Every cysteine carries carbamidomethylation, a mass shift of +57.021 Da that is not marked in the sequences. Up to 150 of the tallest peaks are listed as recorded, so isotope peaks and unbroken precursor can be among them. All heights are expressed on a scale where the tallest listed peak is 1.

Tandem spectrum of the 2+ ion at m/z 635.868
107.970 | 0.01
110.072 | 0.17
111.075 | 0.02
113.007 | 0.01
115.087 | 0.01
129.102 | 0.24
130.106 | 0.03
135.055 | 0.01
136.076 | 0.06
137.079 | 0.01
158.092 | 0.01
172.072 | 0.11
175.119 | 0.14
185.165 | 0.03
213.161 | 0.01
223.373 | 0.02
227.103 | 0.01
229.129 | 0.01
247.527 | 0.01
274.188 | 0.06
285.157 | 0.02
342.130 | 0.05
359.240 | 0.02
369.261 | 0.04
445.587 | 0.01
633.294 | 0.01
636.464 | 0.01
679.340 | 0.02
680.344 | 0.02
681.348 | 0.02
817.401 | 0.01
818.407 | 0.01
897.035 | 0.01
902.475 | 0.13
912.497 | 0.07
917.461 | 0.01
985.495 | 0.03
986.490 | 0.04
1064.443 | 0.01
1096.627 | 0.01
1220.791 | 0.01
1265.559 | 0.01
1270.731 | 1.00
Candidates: {"VLRPSMVEIAR": "fairly high"}
Molecular formula: C55H99N17O15S
Monoisotopic mass: 1269.7227 Da
Bonds covered: 4 of 10
Protein: Protein GrpE (grpE, A0A060HU74)
Location: 163-173
Organism: Nitrososphaera viennensis
Identified fragments:
158.09,y1-NH3
175.12,y1
185.17,a2
213.16,b2
229.13,y2-NH3
359.24,y3
369.26,b3
902.48,y8
912.50,b8
1096.63,b10
1270.73,parent

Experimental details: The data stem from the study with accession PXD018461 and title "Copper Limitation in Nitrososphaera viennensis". The sample is from Nitrososphaera viennensis EN76. The peptides result from digestion with trypsin. Instrument: Q Exactive Plus. The software merged each recognised isotope cluster into one peak at charge 1.